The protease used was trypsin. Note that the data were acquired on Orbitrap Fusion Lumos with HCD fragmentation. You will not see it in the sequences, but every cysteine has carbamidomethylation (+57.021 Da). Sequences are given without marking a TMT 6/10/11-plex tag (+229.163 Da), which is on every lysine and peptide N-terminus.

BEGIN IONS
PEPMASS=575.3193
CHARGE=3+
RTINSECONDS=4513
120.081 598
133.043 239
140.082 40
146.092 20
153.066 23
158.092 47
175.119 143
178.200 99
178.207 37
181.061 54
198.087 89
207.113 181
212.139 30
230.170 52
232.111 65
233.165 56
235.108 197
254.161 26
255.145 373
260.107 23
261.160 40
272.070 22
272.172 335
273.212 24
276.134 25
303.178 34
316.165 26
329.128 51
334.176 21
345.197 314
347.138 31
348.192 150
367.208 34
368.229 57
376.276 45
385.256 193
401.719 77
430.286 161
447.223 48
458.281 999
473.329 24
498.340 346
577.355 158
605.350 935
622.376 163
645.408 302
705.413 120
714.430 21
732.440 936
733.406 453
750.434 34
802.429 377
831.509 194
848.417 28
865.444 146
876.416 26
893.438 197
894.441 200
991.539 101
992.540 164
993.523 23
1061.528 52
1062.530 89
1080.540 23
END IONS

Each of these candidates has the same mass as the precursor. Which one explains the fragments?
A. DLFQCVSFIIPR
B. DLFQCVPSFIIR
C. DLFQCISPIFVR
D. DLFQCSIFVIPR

Option A: DLFQCVSFIIPR. b and y ions matched in the spectrum: 13 for A, 9 for B, 8 for C and 10 for D.

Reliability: near certain
Fragment ions:
175.119,y1 +R
272.172,y2 +P
385.256,y3 +I
498.340,y4 +I
645.408,y5 +F
732.440,y6 +S
831.509,y7 +V
991.539,y8 +C
345.197,b1 +D
458.281,b2 +L
605.350,b3 +F
733.406,b4 +Q
893.438,b5 +C
158.092,y1-NH3
254.161,y2-H2O
255.145,y2-NH3
368.229,y3-NH3
714.430,y6-H2O
876.416,b5-NH3
1061.528,b7-H2O
430.286,a2
577.355,a3
705.413,a4
865.444,a5
207.113,int(SF-CO)
232.111,int(CV-CO)
233.165,int(LF-CO)
235.108,int(SF)
260.107,int(CV)
261.160,int(LF)
276.134,int(FQ)
316.165,int(VSF-H2O)
329.128,int(CVS-H2O)
334.176,int(VSF)
347.138,int(CVS)
348.192,int(SFI)
120.081,imm(F)
133.043,imm(C(cam))
230.170,cleaved tag
894.441,b5+i